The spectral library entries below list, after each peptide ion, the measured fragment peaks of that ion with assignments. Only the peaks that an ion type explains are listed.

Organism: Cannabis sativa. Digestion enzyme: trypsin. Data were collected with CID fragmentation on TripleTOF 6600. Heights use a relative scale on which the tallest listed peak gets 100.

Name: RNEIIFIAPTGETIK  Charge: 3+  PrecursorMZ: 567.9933
120.081 : 26 immonium F;
129.103 : 7 y1-H2O+;
136.077 : 2 b2++;
199.108 : 2 PT internal;
373.211 : 12 y7++;
385.175 : 8 PTGE internal;
400.201 : 8 b3+;
513.279 : 8 b4+;
547.315 : 6 y5+;
599.310 : 3 PTGETI internal;
626.365 : 50 b5+;
648.361 : 7 y6+;
745.410 : 100 y7+;
773.427 : 83 b6+;
816.444 : 28 y8+;
858.519 : 8 a7+;
886.525 : 13 b7+;
929.538 : 3 y9+;
929.559 : 3 a8+;
957.554 : 5 b8+
Confidence in the match: almost certain